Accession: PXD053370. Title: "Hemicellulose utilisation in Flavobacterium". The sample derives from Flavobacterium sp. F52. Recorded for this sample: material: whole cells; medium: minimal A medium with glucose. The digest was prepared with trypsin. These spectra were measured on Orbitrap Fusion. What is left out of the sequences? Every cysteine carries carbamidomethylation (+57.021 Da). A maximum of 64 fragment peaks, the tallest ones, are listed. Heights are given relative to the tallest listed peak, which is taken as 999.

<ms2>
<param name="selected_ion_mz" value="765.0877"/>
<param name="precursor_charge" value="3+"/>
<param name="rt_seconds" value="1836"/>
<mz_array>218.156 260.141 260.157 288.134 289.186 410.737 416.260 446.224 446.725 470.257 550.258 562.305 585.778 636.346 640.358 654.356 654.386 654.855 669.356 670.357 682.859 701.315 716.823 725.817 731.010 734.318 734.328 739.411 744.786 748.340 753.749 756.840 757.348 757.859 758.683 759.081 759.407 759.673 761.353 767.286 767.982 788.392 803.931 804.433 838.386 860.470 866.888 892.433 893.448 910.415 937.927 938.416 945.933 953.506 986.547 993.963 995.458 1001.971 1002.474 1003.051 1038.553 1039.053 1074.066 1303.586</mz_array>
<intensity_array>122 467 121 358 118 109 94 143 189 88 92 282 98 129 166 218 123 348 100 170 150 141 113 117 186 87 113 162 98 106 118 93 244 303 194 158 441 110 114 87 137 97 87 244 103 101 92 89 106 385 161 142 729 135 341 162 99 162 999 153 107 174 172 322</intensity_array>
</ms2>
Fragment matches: 289.186 y3 +AAK, 986.547 y10, 562.305 y11^2 +H, 654.386 b6, 654.356 b12^2, 682.859 b13^2 +G, 739.411 b14^2 +I, 803.931 b15^2 +E, 860.470 b16^2 +I, 953.506 b18^2 +GE, 1003.051 b19^2 +V, 1038.553 b20^2 +A, 1074.066 b21^2 +A, 759.081 precursor-H2O^3, 759.407 precursor-NH3^3, 654.855 b12^2+i, 1039.053 b20^2+i
Top candidate: RLSPSLTTVSQHGIEIGEVAAK, probability 99%
Formula: C99H169N29O33; Precursor error: -1.1 ppm; Intensity explained: 27%; Bonds covered: 11 of 21; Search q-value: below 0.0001; Stretches of unproven order: R1-L6, T7-Q11, G17-E18